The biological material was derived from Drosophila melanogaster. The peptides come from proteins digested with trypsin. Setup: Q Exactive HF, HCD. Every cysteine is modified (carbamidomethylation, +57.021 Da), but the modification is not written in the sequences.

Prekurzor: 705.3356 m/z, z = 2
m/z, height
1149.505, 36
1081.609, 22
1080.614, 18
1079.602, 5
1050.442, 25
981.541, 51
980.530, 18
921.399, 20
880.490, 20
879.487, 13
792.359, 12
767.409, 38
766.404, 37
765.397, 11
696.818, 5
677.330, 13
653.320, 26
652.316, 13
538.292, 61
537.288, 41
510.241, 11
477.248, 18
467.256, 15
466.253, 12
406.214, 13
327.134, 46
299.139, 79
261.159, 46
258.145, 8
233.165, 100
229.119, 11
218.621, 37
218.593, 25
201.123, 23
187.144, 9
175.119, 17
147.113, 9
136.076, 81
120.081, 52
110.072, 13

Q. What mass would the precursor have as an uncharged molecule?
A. Take the m/z, subtract 1.00728, multiply what remains by 2, and you get 1408.657 Da.

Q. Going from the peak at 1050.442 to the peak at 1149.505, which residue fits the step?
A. The difference is 99.063, which corresponds to valine (V), residue mass 99.068.

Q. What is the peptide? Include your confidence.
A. FIVEEDAEAMQK (0.99)

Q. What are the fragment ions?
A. immonium F at 120.081; y1 at 147.113; a2 at 233.165; y2-NH3 at 258.145; b2 at 261.159; y3 at 406.214; y4 at 477.248; y6 at 677.330; precursor-NH3++ at 696.818; y7 at 792.359; y8 at 921.399; y9 at 1050.442; y10 at 1149.505

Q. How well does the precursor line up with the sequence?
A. Against the calculated m/z of 705.3345, the error is +1.6 ppm.

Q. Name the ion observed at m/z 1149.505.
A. m/z 1149.505: y10, the last 10 residues (VEEDAEAMQK), charge 1+.

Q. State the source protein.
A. Troponin C, isoform 3 (TpnC73F, P47949), residues 79 to 90.